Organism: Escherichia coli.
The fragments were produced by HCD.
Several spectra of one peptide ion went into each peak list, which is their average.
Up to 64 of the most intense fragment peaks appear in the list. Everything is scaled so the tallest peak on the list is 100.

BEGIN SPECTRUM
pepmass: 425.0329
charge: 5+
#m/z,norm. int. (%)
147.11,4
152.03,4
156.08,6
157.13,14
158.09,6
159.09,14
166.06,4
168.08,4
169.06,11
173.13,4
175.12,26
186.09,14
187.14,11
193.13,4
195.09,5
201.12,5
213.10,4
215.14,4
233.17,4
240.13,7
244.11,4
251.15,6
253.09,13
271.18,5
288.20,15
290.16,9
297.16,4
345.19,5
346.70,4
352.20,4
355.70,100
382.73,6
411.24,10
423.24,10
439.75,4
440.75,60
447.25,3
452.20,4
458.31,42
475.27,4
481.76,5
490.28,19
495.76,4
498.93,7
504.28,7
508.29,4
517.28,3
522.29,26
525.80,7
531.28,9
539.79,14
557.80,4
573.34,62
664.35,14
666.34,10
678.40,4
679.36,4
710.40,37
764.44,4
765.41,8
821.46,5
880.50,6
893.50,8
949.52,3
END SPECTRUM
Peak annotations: y1 (175.12), y2 (288.20), y4 (458.31), y5 (573.34), y6 (710.40), y6²⁺ (355.70), y8 (880.50), y8²⁺ (440.75), y9²⁺ (522.29), y10²⁺ (557.80), y12²⁺ (679.36), y13³⁺ (498.93), b2 (186.09), b7 (764.44), b7²⁺ (382.73), b8 (821.46), b8²⁺ (411.24), b9²⁺ (504.28), b10²⁺ (539.79), y2-NH3 (271.18), y6-H2O²⁺ (346.70), b2-NH3 (169.06), b3-NH3 (297.16), b9-NH3²⁺ (495.76), b10-NH3²⁺ (531.28), a2 (158.09), internal VT-CO (173.13), internal TI-CO (187.14), internal HG (195.09), internal VT (201.12), internal TI (215.14), internal GW (244.11), internal IH (251.15), internal HD (253.09), internal TIH (352.20), internal HGWA (452.20), W immonium (159.09)
Candidate: GQKVTIHGWAYGIHDGLLR - 99%
Formula: C97H149N29O25
Calculated monoisotopic mass: 2120.1279 Da
Matched intensity: 76%
Order not fixed by the main ion series: G1-Q2, K3-I6, G12-I13, G16-L17